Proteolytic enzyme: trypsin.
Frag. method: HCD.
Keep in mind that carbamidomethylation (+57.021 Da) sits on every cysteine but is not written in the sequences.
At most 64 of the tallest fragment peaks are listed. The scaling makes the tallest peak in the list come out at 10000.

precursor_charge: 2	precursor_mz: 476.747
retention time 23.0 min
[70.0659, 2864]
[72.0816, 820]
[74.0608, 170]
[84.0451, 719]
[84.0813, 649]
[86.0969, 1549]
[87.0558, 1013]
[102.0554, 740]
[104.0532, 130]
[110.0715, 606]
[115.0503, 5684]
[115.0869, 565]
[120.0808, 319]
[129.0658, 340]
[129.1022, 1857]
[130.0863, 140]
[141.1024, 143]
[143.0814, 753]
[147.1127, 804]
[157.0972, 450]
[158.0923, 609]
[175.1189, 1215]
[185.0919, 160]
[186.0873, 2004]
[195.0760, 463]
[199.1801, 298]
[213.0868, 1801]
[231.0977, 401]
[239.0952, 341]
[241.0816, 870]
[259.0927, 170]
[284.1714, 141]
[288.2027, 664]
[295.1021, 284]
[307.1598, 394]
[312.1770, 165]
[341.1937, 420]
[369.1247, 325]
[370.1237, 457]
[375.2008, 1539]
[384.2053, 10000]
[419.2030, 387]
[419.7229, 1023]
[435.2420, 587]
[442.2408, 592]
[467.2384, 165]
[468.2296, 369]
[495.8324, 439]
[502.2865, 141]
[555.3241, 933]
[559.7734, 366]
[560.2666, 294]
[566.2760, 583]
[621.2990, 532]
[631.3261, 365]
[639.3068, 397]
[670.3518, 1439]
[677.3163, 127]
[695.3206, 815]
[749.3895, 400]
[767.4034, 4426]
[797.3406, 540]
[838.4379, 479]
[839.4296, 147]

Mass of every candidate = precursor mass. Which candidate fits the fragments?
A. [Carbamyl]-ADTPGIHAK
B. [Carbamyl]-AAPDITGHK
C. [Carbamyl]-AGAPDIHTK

Select B ([Carbamyl]-AAPDITGHK). How many b and y ions match? 4 for A, 12 for B and 4 for C.

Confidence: 0.99
Ion assignments:
- Imm-P, 70.0659
- Imm-T, 74.0608
- Imm-K-NH3, 84.0813
- Imm-L/I, 86.0969
- a1, 87.0558
- Imm-H, 110.0715
- b1, 115.0503
- y1-H2O, 129.1022
- y1-NH3, 130.0863
- y1, 147.1127
- a2, 158.0923
- int PD-CO, 185.0919
- b2, 186.0873
- int PD, 213.0868
- y2, 284.1714
- y3, 341.1937
- y7-H2O++, 375.2008
- y7++, 384.2053
- y8++, 419.7229
- y4, 442.2408
- precursor-NH3++, 468.2296
- y5, 555.3241
- int PDITGH, 621.2990
- y6, 670.3518
- y7-H2O, 749.3895
- y7, 767.4034
- y8, 838.4379